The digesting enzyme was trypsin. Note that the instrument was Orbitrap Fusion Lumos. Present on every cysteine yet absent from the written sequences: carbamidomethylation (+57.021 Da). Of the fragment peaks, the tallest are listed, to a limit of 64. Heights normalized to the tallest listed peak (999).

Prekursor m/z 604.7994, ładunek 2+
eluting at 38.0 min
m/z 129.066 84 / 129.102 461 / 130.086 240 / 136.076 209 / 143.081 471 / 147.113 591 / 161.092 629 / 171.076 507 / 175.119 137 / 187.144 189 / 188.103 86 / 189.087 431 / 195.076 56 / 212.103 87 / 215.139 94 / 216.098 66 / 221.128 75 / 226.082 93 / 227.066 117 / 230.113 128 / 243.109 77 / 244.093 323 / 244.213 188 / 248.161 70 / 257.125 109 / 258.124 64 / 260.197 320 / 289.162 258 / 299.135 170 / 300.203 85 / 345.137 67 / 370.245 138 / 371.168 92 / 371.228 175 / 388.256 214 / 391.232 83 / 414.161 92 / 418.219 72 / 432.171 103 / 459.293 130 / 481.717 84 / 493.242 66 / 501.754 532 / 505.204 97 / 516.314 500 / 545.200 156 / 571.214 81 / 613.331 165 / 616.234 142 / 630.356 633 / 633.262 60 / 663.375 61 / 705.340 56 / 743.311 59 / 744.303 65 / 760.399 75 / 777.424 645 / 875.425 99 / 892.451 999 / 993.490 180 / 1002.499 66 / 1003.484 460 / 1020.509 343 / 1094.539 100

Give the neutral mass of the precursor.
1207.584 Da, the result of (m/z minus 1.00728) times 2.

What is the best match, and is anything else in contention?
{"STQDFNGAQLK": "99%"}

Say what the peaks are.
y1 at 147.113, y2 at 260.197, y3 at 388.256, y4 at 459.293, y5 at 516.314, y6 at 630.356, y7 at 777.424, y8 at 892.451, y9 at 1020.509, b2 at 189.087, b4 at 432.171, y1-H2O at 129.102, y1-NH3 at 130.086, y3-H2O at 370.245, y3-NH3 at 371.228, y6-NH3 at 613.331, y7-NH3 at 760.399, y8-NH3 at 875.425, y9-H2O at 1002.499, y9-NH3 at 1003.484, y9-H2O++ at 501.754, b2-H2O at 171.076, b3-H2O at 299.135, b4-H2O at 414.161, a2 at 161.092, int GA at 129.066, int TQ-H2O at 212.103, int QD-CO at 216.098, int TQ at 230.113, int NGA at 243.109, int QD at 244.093, int GAQ at 257.125, int TQD at 345.137, int NGAQ at 371.168, int QDFN at 505.204

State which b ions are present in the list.
b2 and b4.